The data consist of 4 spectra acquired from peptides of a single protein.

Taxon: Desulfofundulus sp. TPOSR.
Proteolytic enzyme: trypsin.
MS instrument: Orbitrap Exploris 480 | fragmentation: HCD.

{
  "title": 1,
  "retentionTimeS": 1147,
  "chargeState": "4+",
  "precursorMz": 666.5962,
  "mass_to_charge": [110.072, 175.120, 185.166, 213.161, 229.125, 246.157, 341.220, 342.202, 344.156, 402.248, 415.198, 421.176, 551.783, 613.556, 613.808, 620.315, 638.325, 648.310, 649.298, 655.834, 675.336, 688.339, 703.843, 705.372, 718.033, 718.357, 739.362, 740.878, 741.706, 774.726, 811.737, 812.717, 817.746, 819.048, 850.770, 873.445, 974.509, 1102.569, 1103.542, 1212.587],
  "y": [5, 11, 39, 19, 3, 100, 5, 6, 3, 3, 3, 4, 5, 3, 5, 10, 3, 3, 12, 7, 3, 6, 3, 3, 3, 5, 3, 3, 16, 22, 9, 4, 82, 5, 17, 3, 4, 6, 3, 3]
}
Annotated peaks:
175.120 → y1 +R
402.248 → y3 +QV
688.339 → y6 +GND
873.445 → y8 +GK
974.509 → y9 +T
1102.569 → y11 +GA
551.783 → y11 2+
620.315 → y12 2+ +H
655.834 → y13 2+ +A
705.372 → y14 2+ +V
740.878 → y15 2+ +A
718.033 → y21 3+
741.706 → y22 3+ +A
774.726 → y23 3+ +V
817.746 → y24 3+ +E
613.556 → y24 4+
850.770 → y25 3+ +V
638.325 → y25 4+
213.161 → b2 +LV
342.202 → b3 +E
1103.542 → y22-NH3 2+
185.166 → a2
415.198 → int ERE
110.072 → imm(H)
613.808 → y24 4+ 13C
Candidate sequences:
* LVEVAEREGAEAVAHGATGKGNDQVR, probability 99%

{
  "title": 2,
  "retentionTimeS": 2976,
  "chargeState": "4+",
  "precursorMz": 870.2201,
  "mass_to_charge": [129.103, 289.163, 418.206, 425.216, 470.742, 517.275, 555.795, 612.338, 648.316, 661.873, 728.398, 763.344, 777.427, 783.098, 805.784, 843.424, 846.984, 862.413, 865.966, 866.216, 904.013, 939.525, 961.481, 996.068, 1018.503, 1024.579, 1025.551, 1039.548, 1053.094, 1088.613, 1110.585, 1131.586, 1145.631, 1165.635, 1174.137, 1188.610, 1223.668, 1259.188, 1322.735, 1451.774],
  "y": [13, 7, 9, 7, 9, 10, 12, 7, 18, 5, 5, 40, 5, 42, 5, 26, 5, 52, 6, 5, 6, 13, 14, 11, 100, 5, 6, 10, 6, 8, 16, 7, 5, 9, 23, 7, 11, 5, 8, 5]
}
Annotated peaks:
289.163 → y2 +NR
418.206 → y3 +E
517.275 → y4 +V
648.316 → y5 +M
763.344 → y6 +D
862.413 → y7 +V
961.481 → y8 +V
1018.503 → y9 +G
1131.586 → y10 +I
1188.610 → y11 +G
728.398 → b7
843.424 → b8 +D
470.742 → b9 2+ +P
1039.548 → b10 +V
1110.585 → b11 +A
555.795 → b11 2+
1223.668 → b12 +L
612.338 → b12 2+
1322.735 → b13 +V
661.873 → b13 2+
1451.774 → b14 +E
846.984 → b16 2+ +KL
904.013 → b17 2+ +N
939.525 → b18 2+ +A
996.068 → b19 2+ +L
1024.579 → b20 2+ +G
1053.094 → b21 2+ +G
1088.613 → b22 2+ +A
1145.631 → b23 2+ +N
1174.137 → b24 2+ +G
783.098 → b24 3+
1259.188 → b26 2+ +IG
1165.635 → b24-NH3 2+
865.966 → precursor-NH3 4+
866.216 → precursor-NH3 4+ 13C
Candidate sequences:
* KVNGESLDPVALVEKLNALGGANGIGVVDMVENR, probability 99%

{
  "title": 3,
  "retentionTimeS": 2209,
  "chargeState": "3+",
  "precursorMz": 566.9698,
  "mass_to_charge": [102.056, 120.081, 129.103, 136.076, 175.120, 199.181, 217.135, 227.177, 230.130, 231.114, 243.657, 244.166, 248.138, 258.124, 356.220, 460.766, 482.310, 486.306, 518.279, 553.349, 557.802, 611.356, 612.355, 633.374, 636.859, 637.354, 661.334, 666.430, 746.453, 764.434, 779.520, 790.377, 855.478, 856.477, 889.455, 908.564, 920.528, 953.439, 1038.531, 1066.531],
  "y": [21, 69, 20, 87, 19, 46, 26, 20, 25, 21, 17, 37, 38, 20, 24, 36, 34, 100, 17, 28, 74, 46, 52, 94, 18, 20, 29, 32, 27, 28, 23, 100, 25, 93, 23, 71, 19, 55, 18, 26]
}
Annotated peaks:
175.120 → y1 +R
486.306 → y4 +PTL
243.657 → y4 2+
633.374 → y5 +F
746.453 → y6 +I
661.334 → b5
790.377 → b6 +E
953.439 → b7 +Y
1066.531 → b8 +I
1038.531 → a8
102.056 → imm(E)
120.081 → imm(F)
136.076 → imm(Y)
Candidate sequences:
* REFVEEYIFPTLR, probability 99%

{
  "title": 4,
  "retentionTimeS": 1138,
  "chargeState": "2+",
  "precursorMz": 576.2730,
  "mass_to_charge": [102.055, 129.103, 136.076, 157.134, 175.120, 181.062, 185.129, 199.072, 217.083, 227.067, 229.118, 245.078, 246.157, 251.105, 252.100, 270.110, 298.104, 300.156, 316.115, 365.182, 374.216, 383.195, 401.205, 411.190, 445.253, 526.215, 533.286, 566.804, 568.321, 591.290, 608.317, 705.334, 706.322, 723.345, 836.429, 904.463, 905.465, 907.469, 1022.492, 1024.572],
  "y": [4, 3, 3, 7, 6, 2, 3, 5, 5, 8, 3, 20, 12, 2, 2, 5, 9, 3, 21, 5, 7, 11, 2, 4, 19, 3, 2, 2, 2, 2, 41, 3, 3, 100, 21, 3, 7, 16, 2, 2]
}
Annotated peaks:
175.120 → y1 +R
246.157 → y2 +A
374.216 → y3 +Q
445.253 → y4 +A
608.317 → y5 +Y
723.345 → y6 +D
836.429 → y7 +I
907.469 → y8 +A
1022.492 → y9 +D
245.078 → b2 +ED
316.115 → b3 +A
591.290 → y5-NH3
705.334 → y6-H2O
706.322 → y6-NH3
227.067 → b2-H2O
298.104 → b3-H2O
411.190 → b4-H2O
526.215 → b5-H2O
102.055 → a1
217.083 → a2
157.134 → int AI-CO
185.129 → int AI
229.118 → int ID
300.156 → int DAI
136.076 → imm(Y)
Candidate sequences:
* EDAIDYAQAR, probability 99%

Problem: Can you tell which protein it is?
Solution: Argininosuccinate synthase (argG, A0A1M6J1U4, Desulfofundulus thermosubterraneus).

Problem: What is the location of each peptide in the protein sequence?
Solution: REFVEEYIFPTLR (64-76), LVEVAEREGAEAVAHGATGKGNDQVR (100-125), EDAIDYAQAR (152-161), KVNGESLDPVALVEKLNALGGANGIGVVDMVENR (228-261).

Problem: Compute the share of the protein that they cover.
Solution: Coverage 21% (83/403 residues).